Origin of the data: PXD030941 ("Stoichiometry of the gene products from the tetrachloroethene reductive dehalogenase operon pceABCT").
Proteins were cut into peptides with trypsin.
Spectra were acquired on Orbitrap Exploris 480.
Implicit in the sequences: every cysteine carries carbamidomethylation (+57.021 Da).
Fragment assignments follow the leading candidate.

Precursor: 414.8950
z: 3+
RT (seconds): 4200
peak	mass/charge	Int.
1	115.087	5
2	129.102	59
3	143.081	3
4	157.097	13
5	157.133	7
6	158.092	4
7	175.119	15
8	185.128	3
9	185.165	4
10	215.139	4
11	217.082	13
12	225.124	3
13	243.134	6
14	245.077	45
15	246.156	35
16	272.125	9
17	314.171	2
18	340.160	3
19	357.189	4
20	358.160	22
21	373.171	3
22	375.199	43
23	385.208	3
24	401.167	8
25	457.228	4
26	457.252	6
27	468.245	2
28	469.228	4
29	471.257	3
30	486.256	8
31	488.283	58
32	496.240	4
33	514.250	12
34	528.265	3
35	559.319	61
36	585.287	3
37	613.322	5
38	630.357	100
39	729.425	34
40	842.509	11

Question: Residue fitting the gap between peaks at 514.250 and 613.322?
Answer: With a residue mass of 99.068, valine (V) matches the gap of 99.072.

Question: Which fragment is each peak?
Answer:
  175.119 y1 +R
  246.156 y2 +A
  375.199 y3 +E
  488.283 y4 +L
  559.319 y5 +A
  630.357 y6 +A
  729.425 y7 +V
  842.509 y8 +L
  157.097 b2 +GV
  272.125 b3 +D
  401.167 b4 +E
  514.250 b5 +L
  613.322 b6 +V
  158.092 y1-NH3
  357.189 y3-H2O
  471.257 y4-NH3
  496.240 b5-H2O
  129.102 a2
  373.171 a4
  486.256 a5
  115.087 internal-AA-CO
  143.081 internal-AA
  157.133 internal-AL-CO
  185.128 internal-AL
  215.139 internal-EL-CO
  217.082 internal-DE-CO
  225.124 internal-EL-H2O
  243.134 internal-EL
  245.077 internal-DE
  314.171 internal-ALE
  358.160 internal-DEL
  385.208 internal-AALE
  457.228 internal-VDEL

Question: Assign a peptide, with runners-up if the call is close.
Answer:
* GVDELVAALEAR [99%]

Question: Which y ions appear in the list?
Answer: y1, y2, y3, y4, y5, y6, y7 and y8.

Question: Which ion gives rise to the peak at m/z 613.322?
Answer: Ion: b6. m/z: 613.322. Corresponds to the first 6 residues (GVDELV), charge 1+.

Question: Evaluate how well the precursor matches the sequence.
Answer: Computed m/z 414.8945, giving +1.3 ppm error.